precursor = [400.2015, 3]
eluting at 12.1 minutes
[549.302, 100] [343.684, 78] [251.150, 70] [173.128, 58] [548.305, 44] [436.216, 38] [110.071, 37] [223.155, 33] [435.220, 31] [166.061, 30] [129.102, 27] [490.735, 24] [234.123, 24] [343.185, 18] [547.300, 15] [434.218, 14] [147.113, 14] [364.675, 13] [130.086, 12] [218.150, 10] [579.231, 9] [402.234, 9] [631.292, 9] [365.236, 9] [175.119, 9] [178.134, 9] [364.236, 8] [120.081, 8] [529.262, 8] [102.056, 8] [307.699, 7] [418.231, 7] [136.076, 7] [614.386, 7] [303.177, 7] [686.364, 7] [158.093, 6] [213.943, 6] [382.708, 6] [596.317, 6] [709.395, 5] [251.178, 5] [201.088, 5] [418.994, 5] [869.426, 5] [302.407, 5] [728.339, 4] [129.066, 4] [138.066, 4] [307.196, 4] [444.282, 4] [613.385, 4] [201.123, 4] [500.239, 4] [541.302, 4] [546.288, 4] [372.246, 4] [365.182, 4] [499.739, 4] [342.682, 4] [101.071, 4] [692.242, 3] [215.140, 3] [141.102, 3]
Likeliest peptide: SLEC[Carbamidomethyl]LH[Carbamidomethyl]PGTK
Confidence: good, 90%
Modifications: carbamidomethylation on C4 and carbamidomethylation on H6; Monoisotopic mass: 1197.5812 Da; Error: +1.2 ppm; Share of listed intensity explained: 26%; Backbone bonds with an ion: 6 of 9; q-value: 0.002; Protein: Complement factor I (CFI, P05156); Protein positions: 90-99; Observed mass: 1197.583 Da; Stretches of unproven order: S1-L2, P7-T9
Marked peaks: 173.128 = a2, 110.071 = imm(H), 435.220 = y7(2+), 129.102 = y1-18, 490.735 = y8-18(2+), 147.113 = y1, 130.086 = y1-17, 402.234 = y4, 102.056 = imm(E), 596.317 = y5, 709.395 = y6, 869.426 = y7, 201.123 = b2, 500.239 = y8(2+) isotope, 499.739 = y8(2+)

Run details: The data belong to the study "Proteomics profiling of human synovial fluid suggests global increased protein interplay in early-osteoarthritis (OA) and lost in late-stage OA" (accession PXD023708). Derived from Homo sapiens. Conditions of this sample: material: synovial fluid; clinical group: knee osteoarthritis. Proteins were cut into peptides with trypsin. Fragment spectra were generated by HCD and measured on Q Exactive HF-X.